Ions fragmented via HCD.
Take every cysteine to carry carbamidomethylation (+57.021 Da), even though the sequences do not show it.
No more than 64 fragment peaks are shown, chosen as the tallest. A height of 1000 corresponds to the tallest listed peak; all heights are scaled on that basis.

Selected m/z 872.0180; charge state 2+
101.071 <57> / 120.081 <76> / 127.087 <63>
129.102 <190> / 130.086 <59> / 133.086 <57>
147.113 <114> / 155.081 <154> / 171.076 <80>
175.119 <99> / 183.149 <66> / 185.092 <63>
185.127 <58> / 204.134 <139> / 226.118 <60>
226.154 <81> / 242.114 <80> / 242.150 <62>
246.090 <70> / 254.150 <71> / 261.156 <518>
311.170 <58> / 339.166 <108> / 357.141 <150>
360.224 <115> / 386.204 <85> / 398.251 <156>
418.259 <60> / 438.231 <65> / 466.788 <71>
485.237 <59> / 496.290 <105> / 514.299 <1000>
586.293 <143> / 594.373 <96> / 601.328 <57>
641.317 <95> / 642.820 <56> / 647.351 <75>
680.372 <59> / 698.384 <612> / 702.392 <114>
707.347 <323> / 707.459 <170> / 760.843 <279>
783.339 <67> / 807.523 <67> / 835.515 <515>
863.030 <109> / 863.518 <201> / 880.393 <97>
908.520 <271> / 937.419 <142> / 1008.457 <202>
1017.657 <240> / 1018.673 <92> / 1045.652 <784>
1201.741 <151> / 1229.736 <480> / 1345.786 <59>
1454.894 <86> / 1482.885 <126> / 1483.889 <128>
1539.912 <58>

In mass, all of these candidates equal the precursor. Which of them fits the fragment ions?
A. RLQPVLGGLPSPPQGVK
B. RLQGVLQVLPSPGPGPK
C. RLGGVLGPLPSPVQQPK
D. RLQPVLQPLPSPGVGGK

The answer is D, RLQPVLQPLPSPGVGGK. The b and y ion matches total 5 for A, 3 for B, 1 for C and 18 for D.

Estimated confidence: confident, 99%
Labelled peaks:
mz,ion
514.299,y6
1045.652,b9
698.384,y8
261.156,y3
835.515,b7
1229.736,b11
908.520,y10
1017.657,a9
129.102,y1-H2O
707.459,b6
398.251,b3
155.081,internal PG
1201.741,a11
204.134,y2
1483.889,b14 13C
1482.885,b14
360.224,y4
147.113,y1
339.166,internal PSPG
594.373,b5
1454.894,a14
242.114,internal SPG
254.150,internal PGV
466.788,b8^2+
807.523,a7
127.087,internal PG-CO
185.092,internal PS
242.150,internal LQ
226.118,internal QP
1345.786,y14
680.372,y8-H2O
130.086,y1-NH3
311.170,internal PGVG
1539.912,b15
601.328,y7
101.071,imm. Q